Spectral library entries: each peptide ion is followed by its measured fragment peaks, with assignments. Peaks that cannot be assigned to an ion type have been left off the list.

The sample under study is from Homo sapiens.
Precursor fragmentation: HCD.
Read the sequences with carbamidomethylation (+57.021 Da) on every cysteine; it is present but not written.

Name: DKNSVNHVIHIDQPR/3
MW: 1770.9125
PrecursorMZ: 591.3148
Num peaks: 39
110.072 20 imm(H)
175.119 3 y1
223.155 6 internal IH-CO
226.120 31 b2-H2O
244.131 18 b2
251.151 6 internal IH
252.110 3 internal NH
255.146 7 y2-NH3
272.172 8 y2
340.160 3 b3-H2O
351.180 7 internal VNH
358.173 10 b3
383.205 30 y6^2
398.193 11 b7^2
400.232 43 y3
438.210 3 internal SVNH
439.746 12 y7^2
447.727 3 b8^2
515.258 23 y4
552.970 14 y14^3
557.813 7 y9^2
572.796 8 b10^2
585.308 3 prec-H2O^3
585.643 20 prec-NH3^3
606.317 3 y10-NH3^2
614.832 9 y10^2
628.344 35 y5
664.372 7 y11^2
686.851 3 b12^2
699.366 3 y12-NH3^2
707.882 34 y12^2
756.394 20 y13-NH3^2
764.904 49 y13^2
765.404 100 y6
795.378 13 b7
878.486 62 y7
894.448 3 b8
977.558 14 y8
1114.621 4 y9
Reliability: 0.99